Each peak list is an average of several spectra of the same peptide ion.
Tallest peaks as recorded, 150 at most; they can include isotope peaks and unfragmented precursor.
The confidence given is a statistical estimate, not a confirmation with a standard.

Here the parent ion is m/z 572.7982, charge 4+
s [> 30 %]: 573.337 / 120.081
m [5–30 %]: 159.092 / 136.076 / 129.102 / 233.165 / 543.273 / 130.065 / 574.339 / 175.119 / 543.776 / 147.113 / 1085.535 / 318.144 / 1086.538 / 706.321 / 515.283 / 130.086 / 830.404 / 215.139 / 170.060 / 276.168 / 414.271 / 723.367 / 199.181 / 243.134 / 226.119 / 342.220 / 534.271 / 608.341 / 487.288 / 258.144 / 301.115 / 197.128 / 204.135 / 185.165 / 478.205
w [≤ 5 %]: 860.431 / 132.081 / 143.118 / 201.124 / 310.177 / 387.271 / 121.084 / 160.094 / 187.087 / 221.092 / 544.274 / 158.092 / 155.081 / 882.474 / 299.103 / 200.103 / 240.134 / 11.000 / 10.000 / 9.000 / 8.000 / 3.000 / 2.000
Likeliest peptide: KESGIWELFIPGAHN[Deamidated]GQLYK (prob. 0.99)
Chemical formula: C107H158N26O30 | Source protein: 1,4-alpha-glucan branching enzyme GlgB (glgB, P07762) | Position in protein: 170-189 | Organism: Escherichia coli
Ion assignments: immonium F 120.081, immonium W 159.092, immonium Y 136.076, y1-H2O 129.102, y10++ 543.273, y10++ M+1 543.776, y1 147.113, y10 1085.535, y10 M+1 1086.538, b5 515.283, y1-NH3 130.086, b7 830.404, internal EL-CO 215.139, y6 723.367, internal EL 243.134, internal PGA 226.119, y5 608.341, a5 487.288, b2 258.144, internal N[Deamidated]GQ 301.115, internal PGAHN[Deamidated] 478.205, y7 860.431, y2 310.177, immonium F M+1 121.084, immonium W M+1 160.094, y10++ M+2 544.274, internal PG 155.081, b2-H2O 240.134

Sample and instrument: Material from Escherichia coli was analysed. The data were collected using HCD fragmentation.